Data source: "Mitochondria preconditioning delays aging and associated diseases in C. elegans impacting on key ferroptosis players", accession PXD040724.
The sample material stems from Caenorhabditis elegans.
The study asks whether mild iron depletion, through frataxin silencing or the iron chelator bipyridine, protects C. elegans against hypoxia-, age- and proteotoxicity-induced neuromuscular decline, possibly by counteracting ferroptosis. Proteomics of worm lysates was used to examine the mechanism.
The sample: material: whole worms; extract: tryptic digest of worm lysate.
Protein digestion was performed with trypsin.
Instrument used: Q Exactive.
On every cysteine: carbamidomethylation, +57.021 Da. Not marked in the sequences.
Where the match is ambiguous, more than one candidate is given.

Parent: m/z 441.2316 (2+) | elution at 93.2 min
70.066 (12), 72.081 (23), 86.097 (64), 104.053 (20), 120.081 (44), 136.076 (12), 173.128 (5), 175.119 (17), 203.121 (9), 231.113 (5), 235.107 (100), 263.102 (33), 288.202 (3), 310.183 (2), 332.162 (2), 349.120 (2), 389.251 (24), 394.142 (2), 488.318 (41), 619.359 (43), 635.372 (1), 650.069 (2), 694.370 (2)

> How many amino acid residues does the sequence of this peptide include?
7 residues in total.

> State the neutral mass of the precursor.
Result 880.449 Da; calc: (m/z − 1.00728) × 2.

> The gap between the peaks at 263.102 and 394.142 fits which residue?
The observed gap, 131.040, agrees with the residue mass of methionine (M), 131.040.

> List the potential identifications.
DFMVTIR, almost certain

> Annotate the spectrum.
V immonium (72.081), L/I immonium (86.097), M immonium (104.053), F immonium (120.081), y(1) (175.119), a(2) (235.107), b(2) (263.102), y(2) (288.202), y(5)++ (310.183), MVT internal (332.162), y(3) (389.251), b(3) (394.142), y(4) (488.318), y(5) (619.359)

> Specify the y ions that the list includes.
y1, y2, y3, y4 and y5.

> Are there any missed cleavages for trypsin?
No missed cleavages.